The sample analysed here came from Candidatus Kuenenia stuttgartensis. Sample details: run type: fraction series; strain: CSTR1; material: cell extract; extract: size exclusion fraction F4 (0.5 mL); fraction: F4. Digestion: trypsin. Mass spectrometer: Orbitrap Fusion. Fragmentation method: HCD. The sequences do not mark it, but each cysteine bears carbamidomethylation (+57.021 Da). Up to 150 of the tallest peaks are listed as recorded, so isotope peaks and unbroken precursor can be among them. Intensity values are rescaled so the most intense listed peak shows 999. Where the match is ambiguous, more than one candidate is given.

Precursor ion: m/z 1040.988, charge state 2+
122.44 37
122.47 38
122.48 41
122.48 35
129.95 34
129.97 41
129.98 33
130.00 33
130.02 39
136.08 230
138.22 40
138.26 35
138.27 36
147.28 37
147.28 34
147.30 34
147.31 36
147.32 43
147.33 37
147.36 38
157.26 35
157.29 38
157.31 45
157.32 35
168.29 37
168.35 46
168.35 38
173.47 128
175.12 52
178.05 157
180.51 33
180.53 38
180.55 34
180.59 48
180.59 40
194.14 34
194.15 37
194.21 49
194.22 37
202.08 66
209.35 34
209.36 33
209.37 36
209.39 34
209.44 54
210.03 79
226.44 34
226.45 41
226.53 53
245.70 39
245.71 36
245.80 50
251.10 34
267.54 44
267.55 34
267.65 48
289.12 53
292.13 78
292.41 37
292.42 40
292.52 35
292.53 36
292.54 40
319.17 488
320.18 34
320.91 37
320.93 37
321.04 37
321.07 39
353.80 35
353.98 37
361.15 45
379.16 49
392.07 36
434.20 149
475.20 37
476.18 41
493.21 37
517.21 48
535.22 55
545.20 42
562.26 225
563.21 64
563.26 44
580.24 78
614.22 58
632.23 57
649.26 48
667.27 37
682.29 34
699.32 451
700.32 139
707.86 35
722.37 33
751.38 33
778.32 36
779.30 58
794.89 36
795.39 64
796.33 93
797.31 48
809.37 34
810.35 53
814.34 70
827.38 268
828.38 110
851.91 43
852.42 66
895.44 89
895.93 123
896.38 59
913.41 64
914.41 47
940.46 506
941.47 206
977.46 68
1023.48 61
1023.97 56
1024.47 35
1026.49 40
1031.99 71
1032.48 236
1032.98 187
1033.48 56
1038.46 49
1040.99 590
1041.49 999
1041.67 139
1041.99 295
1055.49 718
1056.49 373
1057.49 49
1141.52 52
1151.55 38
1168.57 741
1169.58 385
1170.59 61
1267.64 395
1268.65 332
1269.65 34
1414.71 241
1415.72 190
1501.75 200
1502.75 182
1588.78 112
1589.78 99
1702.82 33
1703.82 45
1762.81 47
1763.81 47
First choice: AGYSNSSFVIDLQHQDGSR (0.99)
PTMs: none
Theoretical neutral mass: 2079.9610 Da
Bonds covered: 15 of 18
Source protein: S-layer protein (KsCSTR_09970, A0A6G7GLF5)
Location: 564-582
Species: Kuenenia stuttgartiensis
Cleavage: one end was not made by the enzyme
Order not shown by the fragments: A1-Y3, G17-S18
Peak annotations: 136.08 imm Y, 175.12 y1, 202.08 int. SN, 251.10 int. YS, 289.12 int. SNS, 292.13 b3, 319.17 y3, 320.18 y3 M+1, 361.15 b4-H2O, 379.16 b4, 434.20 y4, 475.20 b5-H2O, 476.18 b5-NH3, 493.21 b5, 562.26 y5, 563.21 b6-NH3, 563.26 y5 M+1, 580.24 b6, 649.26 b7-H2O, 667.27 b7, 682.29 y6-NH3, 699.32 y6, 700.32 y6 M+1, 707.86 y12++, 751.38 y13++, 794.89 y14++, 795.39 y14++ M+1, 796.33 b8-H2O, 797.31 b8-NH3, 809.37 y7-H2O, 810.35 y7-NH3, 814.34 b8, 827.38 y7, 828.38 y7 M+1, 851.91 y15++, 852.42 y15++ M+1, 895.44 y16++, 896.38 b9-NH3, 913.41 b9, 914.41 b9 M+1, 940.46 y8, 941.47 y8 M+1, 1026.49 b10, 1031.99 parent-H2O++, 1032.48 parent-NH3++, 1032.98 parent-NH3++ M+1, 1033.48 parent-NH3++ M+2, 1038.46 y9-NH3, 1040.99 parent++, 1041.49 parent++ M+1, 1041.99 parent++ M+2, 1055.49 y9, 1056.49 y9 M+1, 1057.49 y9 M+2, 1141.52 b11, 1151.55 y10-NH3, 1168.57 y10, 1169.58 y10 M+1, 1170.59 y10 M+2, 1267.64 y11, 1268.65 y11 M+1, 1269.65 y11 M+2, 1414.71 y12, 1415.72 y12 M+1, 1501.75 y13, 1502.75 y13 M+1, 1588.78 y14, 1589.78 y14 M+1, 1702.82 y15, 1703.82 y15 M+1, 1762.81 b16, 1763.81 b16 M+1